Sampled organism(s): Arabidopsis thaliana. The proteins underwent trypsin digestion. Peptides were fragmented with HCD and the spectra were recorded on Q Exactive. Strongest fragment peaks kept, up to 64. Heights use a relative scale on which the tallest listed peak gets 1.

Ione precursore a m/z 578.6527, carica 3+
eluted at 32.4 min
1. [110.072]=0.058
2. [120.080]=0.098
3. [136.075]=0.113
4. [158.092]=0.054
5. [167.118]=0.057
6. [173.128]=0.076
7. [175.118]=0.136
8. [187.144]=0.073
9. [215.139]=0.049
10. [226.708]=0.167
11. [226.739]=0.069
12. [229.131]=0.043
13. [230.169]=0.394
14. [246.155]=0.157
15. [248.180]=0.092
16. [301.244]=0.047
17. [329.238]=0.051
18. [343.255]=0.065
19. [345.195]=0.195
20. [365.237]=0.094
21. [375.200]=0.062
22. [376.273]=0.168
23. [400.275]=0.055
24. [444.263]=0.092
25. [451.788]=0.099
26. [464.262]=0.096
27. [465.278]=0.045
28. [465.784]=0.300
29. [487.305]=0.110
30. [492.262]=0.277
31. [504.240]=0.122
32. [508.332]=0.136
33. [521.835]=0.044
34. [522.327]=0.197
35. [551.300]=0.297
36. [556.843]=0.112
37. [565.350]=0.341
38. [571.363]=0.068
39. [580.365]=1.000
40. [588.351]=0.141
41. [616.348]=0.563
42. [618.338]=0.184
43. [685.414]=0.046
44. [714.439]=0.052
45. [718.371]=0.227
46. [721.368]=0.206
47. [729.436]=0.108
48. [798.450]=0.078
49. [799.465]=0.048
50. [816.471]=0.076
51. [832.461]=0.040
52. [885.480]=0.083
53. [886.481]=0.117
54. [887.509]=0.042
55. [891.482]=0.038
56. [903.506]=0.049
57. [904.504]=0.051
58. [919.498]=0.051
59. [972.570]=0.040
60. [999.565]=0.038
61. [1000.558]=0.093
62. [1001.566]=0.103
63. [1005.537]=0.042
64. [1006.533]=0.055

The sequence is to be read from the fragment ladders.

Charge 3+ and m/z 578.6527 put the neutral mass of the precursor at 1732.936 Da.

Series: y; read from: C-terminus; start: water plus a proton (19.018):
y1 175.118: +156.100 = R
y2 246.155: +71.037 = A
y3 375.200: +129.045 = E
y4 504.240: +129.040 = E
y6 718.371: +214.131 = a gap (could be L/I + T, in either order)
y? 1005.537: +287.166 = a gap that this step does not resolve
What remains between the final y ion and the whole peptide (MH+)? 728.41 = a gap that this step does not resolve

b ladder (N-terminus first), start = proton (1.007):
b1 343.255: +342.248 = L/I with the terminal +229.16
b2 400.275: +57.020 = G
b3 487.305: +87.030 = S
b4 616.348: +129.043 = E
b5 729.436: +113.088 = L/I
b6 816.471: +87.035 = S
b7 903.506: +87.035 = S

From b 903.506, y 718.371 and the neutral mass: 113.07 = L/I

Combined: (+229.16)-LGSELSSL(214.131 Da)EEAR. These steps give only the mass of each gap. Any L could be I.

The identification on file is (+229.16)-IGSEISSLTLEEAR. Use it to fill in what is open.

214.131: TL, 214.132 by calculation
Peptide mass: 1732.941 Da (calculated).

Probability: 0.99
Identified fragments:
ion	m/z
y1-NH3	158.092
y1	175.118
y2-NH3	229.131
whole tag	230.169
y2	246.155
b1	343.255
y3	375.200
b2	400.275
b3	487.305
y4	504.240
y10-NH3(2+)	551.300
a4	588.351
b4	616.348
y6	718.371
b5	729.436
b6-H2O	798.450
b6-H2O M+1	799.465
b6	816.471
b7-H2O	885.480
b7	903.506
b7 M+1	904.504
y9	1005.537